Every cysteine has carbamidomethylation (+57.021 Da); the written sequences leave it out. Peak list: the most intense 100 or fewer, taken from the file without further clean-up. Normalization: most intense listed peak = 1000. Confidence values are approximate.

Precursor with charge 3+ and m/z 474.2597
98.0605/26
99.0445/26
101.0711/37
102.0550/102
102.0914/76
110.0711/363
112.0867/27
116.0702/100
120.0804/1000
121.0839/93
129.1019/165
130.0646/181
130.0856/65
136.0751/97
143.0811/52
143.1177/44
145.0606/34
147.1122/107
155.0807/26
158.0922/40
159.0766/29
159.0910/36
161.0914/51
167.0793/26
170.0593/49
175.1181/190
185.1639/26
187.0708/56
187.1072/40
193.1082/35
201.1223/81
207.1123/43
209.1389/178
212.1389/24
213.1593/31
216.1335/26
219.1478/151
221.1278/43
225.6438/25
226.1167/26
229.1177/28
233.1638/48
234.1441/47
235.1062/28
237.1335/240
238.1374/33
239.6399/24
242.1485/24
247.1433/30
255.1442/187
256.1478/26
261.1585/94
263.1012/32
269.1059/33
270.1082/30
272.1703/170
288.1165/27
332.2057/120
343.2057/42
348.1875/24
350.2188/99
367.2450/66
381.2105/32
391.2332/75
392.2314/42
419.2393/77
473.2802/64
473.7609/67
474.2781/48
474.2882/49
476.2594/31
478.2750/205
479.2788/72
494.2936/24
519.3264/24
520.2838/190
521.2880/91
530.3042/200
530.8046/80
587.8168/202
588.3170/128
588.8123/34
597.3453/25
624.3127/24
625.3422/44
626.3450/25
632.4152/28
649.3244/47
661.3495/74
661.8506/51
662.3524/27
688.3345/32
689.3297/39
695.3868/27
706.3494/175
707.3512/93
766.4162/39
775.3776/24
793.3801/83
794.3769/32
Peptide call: VFDLYANVRPAR
Estimated probability: 0.98
Mods: none; Calculated monoisotopic mass: 1419.7623 Da; Mass error: -3.5 ppm; Matched intensity: 32%; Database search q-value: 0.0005; Protein's organism: Nitrospira moscoviensis; Order not shown by the fragments: L4-Y5, A6-R9, P10-A11
Fragment matches:
112.09  imm(R-NH3)
120.08  imm(F)
121.08  imm(F) M+1
136.08  imm(Y)
158.09  y1-NH3+
175.12  y1+
219.15  a2+
247.14  b2+
343.21  y3+
348.19  internal LYA
392.23  y7++
530.30  y9++
530.80  y9++ M+1
587.82  y10++
588.32  y10++ M+1
661.35  y11++
661.85  y11++ M+1
662.35  y11++ M+2
695.39  y6-NH3+
Looks chimeric with: HVLQFSGETFPR/3 at m/z 473.24, with b2+ 237.13, y2+ 272.17, b3+ 350.22, y3+ 419.24, b4+ 478.28, y4+ 520.28, b5+ 625.34, y5+ 649.32, y6+ 706.35, y7+ 793.38

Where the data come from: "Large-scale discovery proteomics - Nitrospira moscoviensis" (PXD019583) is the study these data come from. Species: Nitrospira moscoviensis. Recorded for this sample: run type: fraction series; strain: M-1; genome: NZ_CP011801.1; material: cells; medium: NOB mineral salts medium with nitrite; setting: membrane bioreactor, steady state; extract: soluble protein fraction, high pH reversed-phase fractionated; fraction: high pH fraction 6. The digesting enzyme was trypsin. Instrument: Q Exactive.